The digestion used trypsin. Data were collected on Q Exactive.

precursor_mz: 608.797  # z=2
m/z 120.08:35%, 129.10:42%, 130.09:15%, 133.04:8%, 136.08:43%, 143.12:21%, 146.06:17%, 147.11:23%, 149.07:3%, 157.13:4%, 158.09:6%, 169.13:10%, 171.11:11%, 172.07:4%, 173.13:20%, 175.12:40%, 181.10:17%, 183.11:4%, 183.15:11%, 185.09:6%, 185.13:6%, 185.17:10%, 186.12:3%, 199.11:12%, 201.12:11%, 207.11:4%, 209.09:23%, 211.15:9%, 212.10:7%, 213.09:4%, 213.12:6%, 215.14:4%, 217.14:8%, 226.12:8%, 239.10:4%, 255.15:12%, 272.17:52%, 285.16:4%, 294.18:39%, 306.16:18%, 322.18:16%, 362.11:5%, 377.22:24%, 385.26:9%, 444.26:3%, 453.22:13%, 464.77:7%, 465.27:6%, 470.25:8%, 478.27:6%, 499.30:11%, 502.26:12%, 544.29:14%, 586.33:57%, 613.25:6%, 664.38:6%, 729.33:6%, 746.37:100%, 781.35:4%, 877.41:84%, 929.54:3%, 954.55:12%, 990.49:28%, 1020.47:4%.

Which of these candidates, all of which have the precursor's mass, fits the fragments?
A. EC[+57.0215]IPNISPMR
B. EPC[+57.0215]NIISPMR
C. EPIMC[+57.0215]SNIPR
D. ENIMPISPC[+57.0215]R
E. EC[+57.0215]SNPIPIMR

Final answer: C, EPIMC[+57.0215]SNIPR.

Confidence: secure, 99%
Peaks accounted for: y6 (746.37), y7 (877.41), y5 (586.33), y2 (272.17), y1 (175.12), y8 (990.49), b2-H2O (209.09), b3-H2O (322.18), b4-H2O (453.22), a2 (199.11), y2-NH3 (255.15), y4 (499.30), internal PI-CO (183.15), internal PI (211.15), y3 (385.26), Imm-C(cam) (133.04), b5-H2O (613.25), y6-NH3 (729.33), y1-NH3 (158.09), internal C[+57.0215]SN (362.11), y5-NH3++ (285.16)